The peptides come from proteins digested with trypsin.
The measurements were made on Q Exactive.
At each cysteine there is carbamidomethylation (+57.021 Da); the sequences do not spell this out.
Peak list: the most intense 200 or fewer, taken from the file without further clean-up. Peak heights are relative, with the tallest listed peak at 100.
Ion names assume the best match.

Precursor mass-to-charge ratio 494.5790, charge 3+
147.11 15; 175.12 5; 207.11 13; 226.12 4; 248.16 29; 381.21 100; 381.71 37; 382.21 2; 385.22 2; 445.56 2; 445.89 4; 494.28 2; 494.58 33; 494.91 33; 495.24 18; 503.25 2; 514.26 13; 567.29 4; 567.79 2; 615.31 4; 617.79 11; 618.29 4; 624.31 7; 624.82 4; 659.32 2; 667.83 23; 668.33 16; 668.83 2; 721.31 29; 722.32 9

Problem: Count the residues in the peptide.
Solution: 12 amino acid residues.

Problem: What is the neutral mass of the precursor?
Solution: In daltons, 1480.715, from (m/z − 1.00728) × 3.

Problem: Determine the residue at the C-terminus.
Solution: It is lysine (K).

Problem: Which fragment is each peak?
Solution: 381.21 y6++, 381.71 y6++ isotope, 494.91 parent+++ isotope, 494.58 parent+++, 248.16 y2, 721.31 b6, 667.83 y11++, 495.24 parent+++ 2nd isotope, 668.33 y11++ isotope, 147.11 y1, 514.26 int(EDLR), 207.11 a2, 617.79 b10++, 722.32 b6 isotope, 624.31 y10++, 624.82 y10++ isotope, 615.31 y10-H2O++, 567.29 y9++, 618.29 b10++ isotope, 382.21 y6++ 2nd isotope, 668.83 y11++ 2nd isotope, 503.25 y8++, 385.22 int(DLR), 445.56 y11+++, 567.79 y9++ isotope

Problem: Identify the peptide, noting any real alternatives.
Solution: FSNKEDLRDETK
Confidence: high